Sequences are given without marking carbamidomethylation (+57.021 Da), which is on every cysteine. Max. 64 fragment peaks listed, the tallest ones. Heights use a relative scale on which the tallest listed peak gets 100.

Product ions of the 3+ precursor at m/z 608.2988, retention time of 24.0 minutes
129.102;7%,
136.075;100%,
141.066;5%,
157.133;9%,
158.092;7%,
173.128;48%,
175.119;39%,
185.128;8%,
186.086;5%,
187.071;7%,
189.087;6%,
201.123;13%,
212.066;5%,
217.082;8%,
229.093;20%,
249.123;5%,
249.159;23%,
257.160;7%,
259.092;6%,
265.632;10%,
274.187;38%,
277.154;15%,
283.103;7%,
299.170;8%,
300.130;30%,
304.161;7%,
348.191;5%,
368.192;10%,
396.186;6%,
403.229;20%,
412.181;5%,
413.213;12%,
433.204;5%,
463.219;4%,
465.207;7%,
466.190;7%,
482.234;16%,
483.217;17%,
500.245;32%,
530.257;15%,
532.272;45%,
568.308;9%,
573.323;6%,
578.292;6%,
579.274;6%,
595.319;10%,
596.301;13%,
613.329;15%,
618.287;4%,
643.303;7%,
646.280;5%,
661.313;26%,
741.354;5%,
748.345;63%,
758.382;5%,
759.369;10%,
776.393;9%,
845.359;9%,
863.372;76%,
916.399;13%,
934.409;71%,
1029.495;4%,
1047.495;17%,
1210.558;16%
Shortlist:
- SLNNAIYLADSEEEVR (prob. 99%)
Modifications: none
Formula: C77H123N21O30
Theoretical neutral mass: 1821.8745 Da
Matched intensity: 86%
Bonds covered: 12 of 15
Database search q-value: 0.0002
Organism: Thermoclostridium stercorarium
Labelled peaks: imm. Y = 136.075; internal AI-CO = 157.133; y1-NH3 = 158.092; a2 = 173.128; y1 = 175.119; internal AI = 185.128; internal NA = 186.086; internal AD = 187.071; internal SE-CO = 189.087; b2 = 201.123; internal SE = 217.082; internal NN = 229.093; internal IY-CO = 249.159; y2-NH3 = 257.160; internal EE = 259.092; y2 = 274.187; internal IY = 277.154; internal NAI = 299.170; internal NNA = 300.130; internal AIY = 348.191; y3 = 403.229; b4-NH3 = 412.181; internal LNNA = 413.213; internal YLAD = 463.219; b5-H2O = 482.234; b5-NH3 = 483.217; b5 = 500.245; y4 = 532.272; b6-H2O = 595.319; b6-NH3 = 596.301; b6 = 613.329; y5-H2O = 643.303; y5 = 661.313; y6 = 748.345; b7-H2O = 758.382; b7-NH3 = 759.369; b7 = 776.393; y7-H2O = 845.359; y7 = 863.372; y8-H2O = 916.399; y8 = 934.409; y9 = 1047.495; y10 = 1210.558

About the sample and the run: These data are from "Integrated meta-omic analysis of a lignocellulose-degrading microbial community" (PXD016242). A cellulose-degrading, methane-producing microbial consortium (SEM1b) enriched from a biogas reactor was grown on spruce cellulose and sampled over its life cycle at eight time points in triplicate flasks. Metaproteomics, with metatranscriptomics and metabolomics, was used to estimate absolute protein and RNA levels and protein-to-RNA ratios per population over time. Experimental condition: organism: SEM1b microbial consortium (Ruminiclostridium thermocellum, Coprothermobacter proteolyticus, Methanothermobacter thermautotrophicus and others); material: cells from culture; medium: spruce cellulose medium; time: 18 h. The digestion used trypsin. Run on Q Exactive, fragmented with HCD.